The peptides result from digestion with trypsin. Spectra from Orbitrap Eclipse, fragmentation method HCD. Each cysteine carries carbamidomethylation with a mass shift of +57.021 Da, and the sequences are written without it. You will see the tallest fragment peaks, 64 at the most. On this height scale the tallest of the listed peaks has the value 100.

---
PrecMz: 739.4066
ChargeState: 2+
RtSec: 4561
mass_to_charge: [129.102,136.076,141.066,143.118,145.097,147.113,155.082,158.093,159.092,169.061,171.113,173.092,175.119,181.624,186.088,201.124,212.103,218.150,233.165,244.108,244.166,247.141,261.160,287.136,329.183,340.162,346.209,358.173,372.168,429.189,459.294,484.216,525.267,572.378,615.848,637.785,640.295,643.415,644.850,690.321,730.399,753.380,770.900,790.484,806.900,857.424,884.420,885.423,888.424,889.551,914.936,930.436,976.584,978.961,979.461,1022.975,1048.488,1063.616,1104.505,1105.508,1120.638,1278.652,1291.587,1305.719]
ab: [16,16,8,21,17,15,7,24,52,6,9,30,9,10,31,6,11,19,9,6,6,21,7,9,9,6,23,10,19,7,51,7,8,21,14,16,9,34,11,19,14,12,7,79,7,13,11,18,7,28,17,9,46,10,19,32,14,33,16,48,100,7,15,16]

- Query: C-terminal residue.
  Residue: lysine (K).

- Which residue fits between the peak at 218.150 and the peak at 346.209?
  The gap amounts to 128.059; the matching residue is glutamine (Q) at residue mass 128.059.

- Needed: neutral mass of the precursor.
  That works out to 1476.799 Da: (m/z − 1.00728) × 2.

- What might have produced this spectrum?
  ATGQGSSVFAILQAK 0.99

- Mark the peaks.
  y1-H2O at 129.102, a2 at 145.097, y1 at 147.113, b2-H2O at 155.082, b2 at 173.092, y2-NH3 at 201.124, b3-H2O at 212.103, y2 at 218.150, TGQ internal at 287.136, y3-NH3 at 329.183, b4-H2O at 340.162, y3 at 346.209, b4 at 358.173, y4 at 459.294, b6-H2O at 484.216, y5 at 572.378, y12-H2O++ at 615.848, y6 at 643.415, y13-NH3++ at 644.850, precursor-H2O++ at 730.399, y7 at 790.484, b10-H2O at 888.424, y8 at 889.551, y9 at 976.584, y10 at 1063.616, y11 at 1120.638, y13 at 1305.719
Probable co-eluting peptide: NAWGYMLDNYTK (2+, m/z 738.34): b2 at 186.088, b3 at 372.168, b4 at 429.189, y4 at 525.267, y5 at 640.295, y6 at 753.380, y7 at 884.420, y9 at 1104.505